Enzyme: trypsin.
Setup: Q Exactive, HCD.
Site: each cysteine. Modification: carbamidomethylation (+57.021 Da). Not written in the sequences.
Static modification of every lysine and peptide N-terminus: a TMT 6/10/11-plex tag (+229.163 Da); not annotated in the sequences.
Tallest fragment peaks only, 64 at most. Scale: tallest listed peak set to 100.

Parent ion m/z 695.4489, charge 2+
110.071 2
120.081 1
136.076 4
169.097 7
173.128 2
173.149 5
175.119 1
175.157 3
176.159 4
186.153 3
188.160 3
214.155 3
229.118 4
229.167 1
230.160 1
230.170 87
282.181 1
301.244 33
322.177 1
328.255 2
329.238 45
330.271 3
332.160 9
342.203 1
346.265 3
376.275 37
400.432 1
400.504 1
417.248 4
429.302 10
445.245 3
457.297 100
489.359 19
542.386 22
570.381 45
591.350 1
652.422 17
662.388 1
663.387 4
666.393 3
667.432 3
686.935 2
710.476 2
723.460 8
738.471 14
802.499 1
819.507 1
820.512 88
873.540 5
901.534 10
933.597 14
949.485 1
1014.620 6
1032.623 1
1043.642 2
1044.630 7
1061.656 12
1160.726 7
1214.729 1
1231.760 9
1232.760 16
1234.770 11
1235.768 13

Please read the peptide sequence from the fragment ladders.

From precursor m/z 695.4489 and charge 2+, the neutral mass comes to 1388.883 Da.

y ions: C-terminus first, starting mass water plus a proton (19.018):
y1 376.275: +357.257 = K(+229.16)
y2 489.359: +113.084 = L/I
y3 652.422: +163.063 = Y
y4 723.460: +71.038 = A
y5 820.512: +97.052 = P
y6 933.597: +113.085 = L/I
y7 1061.656: +128.059 = Q
Step from the final y ion to the whole peptide (MH+): 328.23 = V with the terminal +229.16

The b ladder begins at 1.007 (a proton) and is read from the N-terminus:
b1 329.238: +328.231 = V with the terminal +229.16
b2 457.297: +128.059 = Q
b3 570.381: +113.084 = L/I
b4 667.432: +97.051 = P
b5 738.471: +71.039 = A
b6 901.534: +163.063 = Y
b7 1014.620: +113.086 = L/I
Gap between the last b ion and the whole peptide (MH+, less water): 357.26 = K(+229.16)

VQLPAYLK, calculated mass 1388.880 Da, is the peptide that was matched. The ladders do not distinguish L from I.

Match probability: 0.99
Marked peaks:
376.275,y1
489.359,y2
652.422,y3
723.460,y4
820.512,y5
933.597,y6
1061.656,y7
329.238,b1
457.297,b2
570.381,b3
667.432,b4
738.471,b5
901.534,b6
1014.620,b7
1044.630,y7-17
301.244,a1
429.302,a2
542.386,a3
710.476,a5
873.540,a6
686.935,prec-17^2
169.097,internal PA
282.181,internal LPA
332.160,internal PAY
445.245,internal LPAY
136.076,imm(Y)
230.170,intact tag